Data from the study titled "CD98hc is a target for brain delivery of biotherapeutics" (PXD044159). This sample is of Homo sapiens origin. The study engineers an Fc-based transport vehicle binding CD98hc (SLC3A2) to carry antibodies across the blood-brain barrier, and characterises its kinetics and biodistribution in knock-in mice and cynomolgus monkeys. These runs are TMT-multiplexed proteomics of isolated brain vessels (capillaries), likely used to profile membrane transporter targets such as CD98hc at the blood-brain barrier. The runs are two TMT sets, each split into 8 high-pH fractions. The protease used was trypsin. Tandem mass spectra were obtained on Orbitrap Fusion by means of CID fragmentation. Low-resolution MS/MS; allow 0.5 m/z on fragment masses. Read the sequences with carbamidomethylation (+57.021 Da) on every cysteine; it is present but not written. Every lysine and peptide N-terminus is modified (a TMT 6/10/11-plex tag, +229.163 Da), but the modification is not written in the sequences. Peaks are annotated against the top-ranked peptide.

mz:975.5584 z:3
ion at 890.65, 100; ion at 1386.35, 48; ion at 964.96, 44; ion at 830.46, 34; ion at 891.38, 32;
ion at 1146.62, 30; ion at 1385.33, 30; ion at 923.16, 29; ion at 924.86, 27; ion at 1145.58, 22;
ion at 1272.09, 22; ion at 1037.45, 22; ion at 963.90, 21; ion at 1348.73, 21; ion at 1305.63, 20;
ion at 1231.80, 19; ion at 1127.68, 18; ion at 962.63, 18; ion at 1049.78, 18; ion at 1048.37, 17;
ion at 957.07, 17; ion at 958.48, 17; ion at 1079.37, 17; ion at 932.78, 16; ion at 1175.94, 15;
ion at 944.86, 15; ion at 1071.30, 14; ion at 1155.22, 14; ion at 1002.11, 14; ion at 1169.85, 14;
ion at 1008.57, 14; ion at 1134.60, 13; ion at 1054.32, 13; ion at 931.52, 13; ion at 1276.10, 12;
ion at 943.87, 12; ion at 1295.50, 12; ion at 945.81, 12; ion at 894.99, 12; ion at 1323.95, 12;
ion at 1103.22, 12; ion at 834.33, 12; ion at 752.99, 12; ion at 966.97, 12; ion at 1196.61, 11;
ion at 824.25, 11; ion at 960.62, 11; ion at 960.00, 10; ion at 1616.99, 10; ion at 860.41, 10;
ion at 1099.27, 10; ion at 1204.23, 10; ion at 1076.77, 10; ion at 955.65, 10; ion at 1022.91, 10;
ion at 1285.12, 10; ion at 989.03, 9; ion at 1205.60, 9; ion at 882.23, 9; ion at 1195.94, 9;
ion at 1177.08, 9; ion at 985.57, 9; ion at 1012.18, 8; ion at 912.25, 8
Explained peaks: y5+ 834.33 | y7+ 1048.37 | y8+ 1145.58 | y11++ 830.46 | y13++ 944.86 | b6+ 824.25 | b7+ 923.16 | b13++ 890.65
First choice: SFAMSAVITEGVKPTLSELEK (confidence 99%)
Mods: only the fixed ones; Chemical formula: C123[13C]12H225N26[15N]3O39S; Monoisotopic mass: 2923.6549 Da; Precursor error: -0.5 ppm; Bonds covered: 7 of 20; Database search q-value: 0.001; Neutral mass: 2923.653 Da